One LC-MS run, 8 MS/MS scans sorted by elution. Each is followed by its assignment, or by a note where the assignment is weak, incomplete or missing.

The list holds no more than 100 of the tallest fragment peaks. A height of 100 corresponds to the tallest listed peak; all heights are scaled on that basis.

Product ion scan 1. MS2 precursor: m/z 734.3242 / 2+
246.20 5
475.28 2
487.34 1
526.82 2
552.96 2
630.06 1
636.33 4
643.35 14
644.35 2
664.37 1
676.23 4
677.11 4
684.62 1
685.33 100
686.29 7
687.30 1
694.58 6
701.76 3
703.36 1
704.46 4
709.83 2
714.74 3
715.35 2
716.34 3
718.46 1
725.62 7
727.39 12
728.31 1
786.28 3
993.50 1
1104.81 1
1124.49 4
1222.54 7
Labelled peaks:
246.20,y2
475.28,y5
487.34,b2
643.35,y7
644.35,y7 13C
685.33,precursor-H3PO4 2+
727.39,b5-H3PO4
728.31,b5-H3PO4 13C
993.50,b7
1124.49,b10-H3PO4
1222.54,b10
Leading candidate: [+229.1629]-QENGS[+79.9663]PAGGDAR
Conf.: highly likely

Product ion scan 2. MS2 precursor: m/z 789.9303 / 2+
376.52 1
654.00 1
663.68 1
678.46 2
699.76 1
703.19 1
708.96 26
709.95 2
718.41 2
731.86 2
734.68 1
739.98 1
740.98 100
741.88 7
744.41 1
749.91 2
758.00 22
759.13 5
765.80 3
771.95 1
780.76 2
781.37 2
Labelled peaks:
740.98,precursor-H3PO4 2+
Leading candidate: [+229.1629]-K[+229.1629]M[+15.9949]S[+79.9663]SSGAK[+229.1629]
Conf.: more likely than not
Alternative assignments: [+229.1629]-K[+229.1629]M[+15.9949]SS[+79.9663]SGAK[+229.1629] - less likely; [+229.1629]-K[+229.1629]M[+15.9949]SSS[+79.9663]GAK[+229.1629] - less likely
Localization is not certain.

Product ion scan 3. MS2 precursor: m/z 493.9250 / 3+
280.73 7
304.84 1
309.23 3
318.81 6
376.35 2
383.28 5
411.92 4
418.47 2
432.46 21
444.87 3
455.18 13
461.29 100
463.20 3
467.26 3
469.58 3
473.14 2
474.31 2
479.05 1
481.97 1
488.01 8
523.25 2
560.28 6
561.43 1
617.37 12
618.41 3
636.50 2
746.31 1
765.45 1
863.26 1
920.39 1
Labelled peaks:
280.73,y3 2+
309.23,y4 2+
318.81,b4-H3PO4 2+
376.35,y1
383.28,b5-H3PO4 2+
411.92,b6-H3PO4 2+
432.46,b5 2+
461.29,precursor-H3PO4 3+
463.20,y2
488.01,precursor-H2O 3+
523.25,b3-H3PO4
560.28,y3
561.43,y3 13C
617.37,y4
618.41,y4 13C
636.50,b4-H3PO4
765.45,b5-H3PO4
920.39,b6
Leading candidate: [+229.1629]-S[+79.9663]HSLEGPSK[+229.1629]
Conf.: about even
Alternative assignments: [+229.1629]-SHS[+79.9663]LEGPSK[+229.1629] - about even
Localization is not certain.

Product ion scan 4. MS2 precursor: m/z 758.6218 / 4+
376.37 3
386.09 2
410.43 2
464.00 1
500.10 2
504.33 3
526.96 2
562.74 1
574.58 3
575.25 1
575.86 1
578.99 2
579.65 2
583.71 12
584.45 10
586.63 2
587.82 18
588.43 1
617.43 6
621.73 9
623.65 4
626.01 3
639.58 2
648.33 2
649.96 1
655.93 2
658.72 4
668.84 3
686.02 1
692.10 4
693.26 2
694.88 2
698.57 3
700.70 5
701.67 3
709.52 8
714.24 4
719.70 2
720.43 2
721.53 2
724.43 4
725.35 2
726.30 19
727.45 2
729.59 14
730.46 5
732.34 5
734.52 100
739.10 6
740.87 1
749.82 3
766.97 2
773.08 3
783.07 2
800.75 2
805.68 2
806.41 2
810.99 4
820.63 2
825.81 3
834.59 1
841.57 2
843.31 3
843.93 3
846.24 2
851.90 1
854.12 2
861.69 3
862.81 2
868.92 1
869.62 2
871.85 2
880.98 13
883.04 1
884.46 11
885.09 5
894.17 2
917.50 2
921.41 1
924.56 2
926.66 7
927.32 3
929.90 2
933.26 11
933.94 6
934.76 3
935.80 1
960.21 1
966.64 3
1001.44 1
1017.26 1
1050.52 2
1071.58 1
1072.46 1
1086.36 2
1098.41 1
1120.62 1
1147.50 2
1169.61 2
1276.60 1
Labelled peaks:
376.37,y1
504.33,y2
583.71,y8 2+
617.43,y3
621.73,y14 3+
732.34,y4
734.52,precursor-H3PO4 4+
861.69,y5
884.46,b14-H3PO4 2+
933.26,b15-H3PO4 2+ or b14 2+
Leading candidate: [+229.1629]-RTQSS[+79.9663]GQDGRPQEEPHAEDLQK[+229.1629]
Conf.: about even
Alternative assignments: [+229.1629]-RTQS[+79.9663]SGQDGRPQEEPHAEDLQK[+229.1629] - less likely; [+229.1629]-RT[+79.9663]QSSGQDGRPQEEPHAEDLQK[+229.1629] - less likely
Localization is not certain.

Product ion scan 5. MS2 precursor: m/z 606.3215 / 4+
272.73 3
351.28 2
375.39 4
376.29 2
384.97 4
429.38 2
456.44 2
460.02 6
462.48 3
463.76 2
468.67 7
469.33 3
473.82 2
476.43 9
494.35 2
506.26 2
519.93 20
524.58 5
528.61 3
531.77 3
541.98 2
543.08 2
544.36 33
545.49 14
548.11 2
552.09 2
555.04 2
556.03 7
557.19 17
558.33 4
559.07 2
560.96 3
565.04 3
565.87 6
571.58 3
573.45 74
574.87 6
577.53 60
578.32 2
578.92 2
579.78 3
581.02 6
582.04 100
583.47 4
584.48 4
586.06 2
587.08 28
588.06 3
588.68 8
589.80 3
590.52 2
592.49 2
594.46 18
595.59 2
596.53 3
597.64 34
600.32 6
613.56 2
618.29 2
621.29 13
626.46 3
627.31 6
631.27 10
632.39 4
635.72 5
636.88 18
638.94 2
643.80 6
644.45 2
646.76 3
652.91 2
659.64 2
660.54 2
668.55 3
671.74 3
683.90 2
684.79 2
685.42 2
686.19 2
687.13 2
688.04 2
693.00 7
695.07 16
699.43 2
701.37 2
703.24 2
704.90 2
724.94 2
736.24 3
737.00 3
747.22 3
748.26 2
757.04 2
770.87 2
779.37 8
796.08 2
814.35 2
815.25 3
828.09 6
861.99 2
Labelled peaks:
476.43,b6 2+
519.93,b7 2+
544.36,y3
545.49,y3 13C
573.45,b3
582.04,precursor-H3PO4 4+
631.27,y4
632.39,y4 13C
695.07,b11-H3PO4 2+
701.37,b4
Leading candidate: [+229.1629]-SQQQLHSPALS[+79.9663]PAHSPAK[+229.1629]
Conf.: highly likely

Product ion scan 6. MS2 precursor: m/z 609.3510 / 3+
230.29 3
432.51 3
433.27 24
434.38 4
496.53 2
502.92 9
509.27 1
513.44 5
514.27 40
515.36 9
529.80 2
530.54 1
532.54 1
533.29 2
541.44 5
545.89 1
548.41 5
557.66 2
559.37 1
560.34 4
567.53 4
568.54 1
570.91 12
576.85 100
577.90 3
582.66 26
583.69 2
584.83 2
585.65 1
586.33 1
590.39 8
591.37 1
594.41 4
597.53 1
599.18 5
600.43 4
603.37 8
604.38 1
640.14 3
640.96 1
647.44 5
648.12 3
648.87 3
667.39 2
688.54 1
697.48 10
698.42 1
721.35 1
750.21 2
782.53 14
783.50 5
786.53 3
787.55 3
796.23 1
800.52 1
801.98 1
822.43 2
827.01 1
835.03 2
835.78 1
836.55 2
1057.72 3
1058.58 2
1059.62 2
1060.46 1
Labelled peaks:
433.27,y2
434.38,y2 13C
502.92,y5 2+
514.27,b3-H3PO4
515.36,b3-H3PO4 13C
541.44,b6-H3PO4 2+
548.41,y3
576.85,precursor-H3PO4 3+
590.39,b6 2+
594.41,b3-H2O
603.37,precursor-H2O 3+
640.14,b7 2+
647.44,y4
697.48,b8 2+
Leading candidate: [+229.1629]-SNT[+79.9663]PIK[+229.1629]VDGK[+229.1629]
Conf.: highly likely
Alternative assignments: [+229.1629]-S[+79.9663]NTPIK[+229.1629]VDGK[+229.1629] - less likely
Localization is not certain.

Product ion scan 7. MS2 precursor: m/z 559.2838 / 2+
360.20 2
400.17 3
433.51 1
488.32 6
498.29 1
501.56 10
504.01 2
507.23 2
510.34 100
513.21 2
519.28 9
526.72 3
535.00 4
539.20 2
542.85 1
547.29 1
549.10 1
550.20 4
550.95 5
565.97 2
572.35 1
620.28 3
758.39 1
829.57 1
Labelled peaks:
400.17,b2-H3PO4
510.34,precursor-H3PO4 2+
513.21,b3-H3PO4
550.20,precursor-H2O 2+
620.28,y5
Leading candidate: [+229.1629]-TS[+79.9663]LFANR
Conf.: more likely than not
Alternative assignments: [+229.1629]-T[+79.9663]SLFANR - less likely
Localization is not certain.

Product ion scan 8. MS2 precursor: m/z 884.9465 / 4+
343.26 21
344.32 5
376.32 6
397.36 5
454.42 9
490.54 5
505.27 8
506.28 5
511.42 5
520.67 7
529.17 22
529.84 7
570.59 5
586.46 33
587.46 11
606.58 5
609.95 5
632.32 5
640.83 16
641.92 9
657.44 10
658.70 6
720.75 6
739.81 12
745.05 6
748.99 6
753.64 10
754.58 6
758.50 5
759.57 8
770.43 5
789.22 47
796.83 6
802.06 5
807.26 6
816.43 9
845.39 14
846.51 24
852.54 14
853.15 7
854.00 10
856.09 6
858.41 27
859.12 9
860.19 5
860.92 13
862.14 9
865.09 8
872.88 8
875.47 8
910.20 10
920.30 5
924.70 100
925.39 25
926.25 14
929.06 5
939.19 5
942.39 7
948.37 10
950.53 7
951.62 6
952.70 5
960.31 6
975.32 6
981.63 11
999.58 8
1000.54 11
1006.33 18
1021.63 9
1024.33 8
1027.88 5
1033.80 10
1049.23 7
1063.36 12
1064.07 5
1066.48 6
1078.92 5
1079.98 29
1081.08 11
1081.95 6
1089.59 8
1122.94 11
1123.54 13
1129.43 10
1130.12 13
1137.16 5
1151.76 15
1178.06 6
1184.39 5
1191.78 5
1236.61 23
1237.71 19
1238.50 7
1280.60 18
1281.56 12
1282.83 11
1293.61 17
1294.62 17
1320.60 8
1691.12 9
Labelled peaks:
343.26,y3
529.17,y4
586.46,y5
587.46,y5 13C
640.83,y12 2+
657.44,y6
770.43,y7
789.22,b14 2+
816.43,b6
860.92,precursor-H3PO4 4+
924.70,y18 2+
942.39,b8-H3PO4
1079.98,b21-H3PO4 2+ or b20 2+
1122.94,y22 2+
1129.43,b21 2+
1236.61,b10
1237.71,b10 13C
1280.60,y12
1281.56,y12 13C
1293.61,b11
Leading candidate: [+229.1629]-TLDGEAGS[+79.9663]PVGPDALPADGQVPATQLLAGWPAR
Conf.: almost certain

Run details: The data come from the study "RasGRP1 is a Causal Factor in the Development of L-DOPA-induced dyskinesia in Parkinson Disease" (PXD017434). Sample species: Mus musculus. Striatum lysed in RIPA, acetone precipitated, reduced/alkylated, trypsin digested, TMT labelled and pooled; phosphopeptides enriched with Fe-NTA; nanoLC on PepMap C18 (240 min gradient), Orbitrap Fusion SPS-MS3. The sample: material: striatum; treatment: L-DOPA; extract: phosphopeptide enrichment (Fe-NTA). Digestion: trypsin. The instrument was Orbitrap Fusion, and the fragmentation method was CID. Fragment masses are of low resolution, good to about 0.5 m/z.